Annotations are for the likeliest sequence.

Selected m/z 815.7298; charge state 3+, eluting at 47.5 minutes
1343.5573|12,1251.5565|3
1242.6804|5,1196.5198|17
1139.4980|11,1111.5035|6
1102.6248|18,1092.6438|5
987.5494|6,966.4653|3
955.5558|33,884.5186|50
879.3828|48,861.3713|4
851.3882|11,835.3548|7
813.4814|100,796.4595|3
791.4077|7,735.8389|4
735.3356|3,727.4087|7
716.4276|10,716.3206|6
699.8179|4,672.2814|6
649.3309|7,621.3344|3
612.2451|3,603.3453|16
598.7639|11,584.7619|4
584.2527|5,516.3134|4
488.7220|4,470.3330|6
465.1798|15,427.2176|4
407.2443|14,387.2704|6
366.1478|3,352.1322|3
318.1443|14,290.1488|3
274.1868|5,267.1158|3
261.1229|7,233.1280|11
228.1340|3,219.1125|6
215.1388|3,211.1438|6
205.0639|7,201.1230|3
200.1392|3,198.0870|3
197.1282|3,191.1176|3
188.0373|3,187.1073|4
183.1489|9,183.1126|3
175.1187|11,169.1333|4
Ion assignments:
175.12	y1
274.19	y2
387.27	y3
516.31	y4
603.35	y5
716.43	y6
813.48	y7
407.24	y7(2+)
884.52	y8
955.56	y9
1102.62	y10
716.32	b6
879.38	b7
488.72	b8(2+)
1139.50	b9
1196.52	b10
598.76	b10(2+)
1343.56	b11
672.28	b11(2+)
796.46	y7-NH3
1242.68	y12-CH4SO
861.37	b7-H2O
851.39	a7
1111.50	a9
183.11	internal LS-H2O
183.15	internal PL-CO
191.12	internal FA-CO
201.12	internal LS
205.06	internal GM[+15.9949]
211.14	internal PL
219.11	internal FA
233.13	internal YP-CO
261.12	internal YP
290.15	internal FAA
318.14	internal PYG
352.13	internal GM[+15.9949]F
366.15	internal M[+15.9949]FA
427.22	internal PLSE
465.18	internal PYGM[+15.9949]
612.25	internal PYGM[+15.9949]F
Possible peptides:
1. DDLRDTYPYGM[+15.9949]FAAPLSEIVR	very strong
Calculated mass: 2444.1682 Da
Precursor error: -0.3 ppm
Share of listed intensity explained: 83%
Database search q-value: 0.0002
Source protein: Phenylacetate-coenzyme A ligase (Cthe_0615, A3DD21)
Location: 67-87
Residues whose order the peaks leave open: D1-T6

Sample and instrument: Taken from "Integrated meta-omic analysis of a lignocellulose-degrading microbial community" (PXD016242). The sample: organism: SEM1b microbial consortium (Ruminiclostridium thermocellum, Coprothermobacter proteolyticus, Methanothermobacter thermautotrophicus and others); material: cells from culture; medium: spruce cellulose medium; time: 13 h. The proteins underwent trypsin digestion. Peptides were fragmented with HCD and the spectra were recorded on Q Exactive.